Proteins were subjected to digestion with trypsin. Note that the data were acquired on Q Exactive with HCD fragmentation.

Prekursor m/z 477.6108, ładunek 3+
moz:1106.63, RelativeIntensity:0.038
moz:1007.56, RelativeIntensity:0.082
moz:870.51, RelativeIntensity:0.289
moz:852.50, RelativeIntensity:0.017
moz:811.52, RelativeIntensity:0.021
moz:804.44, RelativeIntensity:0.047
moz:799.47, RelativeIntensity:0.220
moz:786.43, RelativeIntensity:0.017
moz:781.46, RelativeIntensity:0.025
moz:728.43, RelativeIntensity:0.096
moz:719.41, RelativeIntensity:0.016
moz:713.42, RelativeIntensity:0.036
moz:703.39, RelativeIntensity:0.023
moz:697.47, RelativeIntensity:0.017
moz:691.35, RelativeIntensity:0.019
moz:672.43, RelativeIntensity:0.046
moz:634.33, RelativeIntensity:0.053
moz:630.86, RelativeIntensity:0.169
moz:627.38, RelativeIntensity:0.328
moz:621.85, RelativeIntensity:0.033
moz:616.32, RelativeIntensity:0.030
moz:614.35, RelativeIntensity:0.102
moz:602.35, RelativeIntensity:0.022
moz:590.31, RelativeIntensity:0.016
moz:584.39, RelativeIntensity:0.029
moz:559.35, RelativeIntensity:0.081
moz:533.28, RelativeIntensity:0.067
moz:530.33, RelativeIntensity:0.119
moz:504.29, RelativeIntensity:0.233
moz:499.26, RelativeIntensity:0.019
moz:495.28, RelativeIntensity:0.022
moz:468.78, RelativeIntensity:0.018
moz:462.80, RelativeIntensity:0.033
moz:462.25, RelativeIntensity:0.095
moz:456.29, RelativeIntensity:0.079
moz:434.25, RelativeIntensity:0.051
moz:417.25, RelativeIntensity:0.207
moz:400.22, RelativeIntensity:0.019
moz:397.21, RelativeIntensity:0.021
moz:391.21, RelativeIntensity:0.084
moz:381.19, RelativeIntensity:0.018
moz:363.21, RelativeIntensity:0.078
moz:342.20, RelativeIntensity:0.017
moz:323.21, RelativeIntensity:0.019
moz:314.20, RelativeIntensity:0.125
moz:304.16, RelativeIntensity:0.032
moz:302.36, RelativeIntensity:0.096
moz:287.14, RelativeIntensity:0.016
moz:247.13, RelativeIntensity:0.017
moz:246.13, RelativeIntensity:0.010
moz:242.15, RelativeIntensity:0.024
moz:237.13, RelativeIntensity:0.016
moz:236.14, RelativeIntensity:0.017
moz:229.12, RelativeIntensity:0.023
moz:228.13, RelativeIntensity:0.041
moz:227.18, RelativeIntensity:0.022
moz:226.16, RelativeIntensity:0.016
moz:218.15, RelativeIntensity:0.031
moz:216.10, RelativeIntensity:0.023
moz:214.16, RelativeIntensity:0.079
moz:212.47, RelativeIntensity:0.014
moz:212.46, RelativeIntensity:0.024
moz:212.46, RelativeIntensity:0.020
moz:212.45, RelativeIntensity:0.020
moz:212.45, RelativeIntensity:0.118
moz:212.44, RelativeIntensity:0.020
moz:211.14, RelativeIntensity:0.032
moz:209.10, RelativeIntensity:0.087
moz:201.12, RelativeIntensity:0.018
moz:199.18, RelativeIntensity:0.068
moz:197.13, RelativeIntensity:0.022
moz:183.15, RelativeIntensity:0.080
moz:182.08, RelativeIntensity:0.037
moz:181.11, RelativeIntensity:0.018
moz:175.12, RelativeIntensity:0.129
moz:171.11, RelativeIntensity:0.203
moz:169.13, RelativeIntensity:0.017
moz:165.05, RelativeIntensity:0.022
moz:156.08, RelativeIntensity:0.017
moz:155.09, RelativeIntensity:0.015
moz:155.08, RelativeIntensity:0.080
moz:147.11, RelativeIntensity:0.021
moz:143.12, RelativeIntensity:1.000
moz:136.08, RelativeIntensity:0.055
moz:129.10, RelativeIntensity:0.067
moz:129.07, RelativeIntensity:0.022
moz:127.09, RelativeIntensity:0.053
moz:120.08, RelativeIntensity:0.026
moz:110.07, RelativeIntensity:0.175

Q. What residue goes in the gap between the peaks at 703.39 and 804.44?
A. The difference is 101.05, which corresponds to threonine (T), residue mass 101.05.

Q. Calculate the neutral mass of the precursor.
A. 1429.811 Da, where the mass equals 3 times (m/z − 1.00728).

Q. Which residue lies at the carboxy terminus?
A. R, arginine.

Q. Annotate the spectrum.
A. imm. H (110.07), int. GP-CO (127.09), a2 (143.12), int. GP (155.08), int. PV-CO (169.13), b2 (171.11), y1 (175.12), int. HA-CO (181.11), int. PI-CO (183.15), int. PV (197.13), int. IL-CO (199.18), int. HA (209.10), int. PI (211.14), int. IL (227.18), b3 (228.13), int. VH (237.13), y2-NH3 (287.14), y2 (304.16), y5^2 (314.20), int. HAAT (381.19), int. GPVH (391.21), y3-NH3 (400.22), y3 (417.25), y9-H2O^2 (495.28), y9^2 (504.29), y4 (530.33), y11^2 (602.35), y12-H2O^2 (621.85), y5 (627.38), y12^2 (630.86), b8 (703.39), y6 (728.43), y7-H2O (781.46), b9-H2O (786.43), y7 (799.47), b9 (804.44), y8-H2O (852.50), y8 (870.51), y9 (1007.56), y10 (1106.63)

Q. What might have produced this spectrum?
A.
#1 GLGPVHAATPILER - 99%

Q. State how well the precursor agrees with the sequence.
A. Using the theoretical m/z of 477.6087, one obtains an error of +4.5 ppm.

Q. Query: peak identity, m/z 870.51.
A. That's y8 at m/z 870.51, in other words the last 8 residues (AATPILER), charge 1+.

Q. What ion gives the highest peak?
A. That peak, m/z 143.12, is a2: the first 2 residues (GL), charge 1+, minus CO.

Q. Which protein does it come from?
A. Acetyl-CoA C-acetyltransferase (JBJ86_02875, A0AAN5PHP2), residues 312 to 325 (shared; other genes: 5).